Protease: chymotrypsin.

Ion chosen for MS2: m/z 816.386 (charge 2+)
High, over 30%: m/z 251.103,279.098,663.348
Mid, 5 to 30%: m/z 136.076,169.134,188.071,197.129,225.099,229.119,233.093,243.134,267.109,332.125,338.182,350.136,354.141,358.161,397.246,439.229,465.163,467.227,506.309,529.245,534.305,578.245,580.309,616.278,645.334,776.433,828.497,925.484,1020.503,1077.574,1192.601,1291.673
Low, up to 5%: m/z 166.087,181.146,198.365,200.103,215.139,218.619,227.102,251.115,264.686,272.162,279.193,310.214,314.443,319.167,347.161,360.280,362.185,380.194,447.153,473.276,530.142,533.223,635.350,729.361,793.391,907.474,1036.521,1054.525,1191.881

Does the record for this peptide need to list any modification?
None to report.

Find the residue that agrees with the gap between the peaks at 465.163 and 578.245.
A difference of 113.082 is observed; it matches leucine or isoleucine (L/I), residue mass 113.084.

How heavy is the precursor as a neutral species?
The m/z less the proton mass (1.00728), all multiplied by 2, is 1630.757 Da.

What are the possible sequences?
#1 DYADLEPVISHEIM - 99%

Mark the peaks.
* 136.076 = Imm-Y
* 169.134 = int PV-28
* 197.129 = int PV
* 215.139 = int LE-28
* 225.099 = int SH
* 227.102 = int EP
* 229.119 = int DL
* 243.134 = int LE
* 251.103 = a2
* 267.109 = int HE
* 279.098 = b2
* 310.214 = int PVI
* 332.125 = b3-18
* 338.182 = int ISH
* 350.136 = b3
* 354.141 = int SHE
* 358.161 = int DLE
* 362.185 = int HEI-18
* 380.194 = int HEI
* 397.246 = int PVIS
* 447.153 = b4-18
* 465.163 = b4
* 467.227 = int ISHE
* 529.245 = y4
* 534.305 = int PVISH
* 578.245 = b5
* 616.278 = y5
* 663.348 = int PVISHE
* 729.361 = y6
* 907.474 = y8-18
* 925.484 = y8
* 1036.521 = y9-18
* 1054.525 = y9

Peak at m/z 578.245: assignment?
At m/z 578.245: b5, corresponding to the first 5 residues (DYADL), charge 1+.

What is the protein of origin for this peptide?
Superoxide dismutase [Mn] 1, mitochondrial (sod-2, P31161), residues 34 to 47 (other genes whose proteins hold it: 1).

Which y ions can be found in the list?
y4, y5, y6, y8 and y9.

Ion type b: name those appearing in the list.
b2, b3, b4 and b5.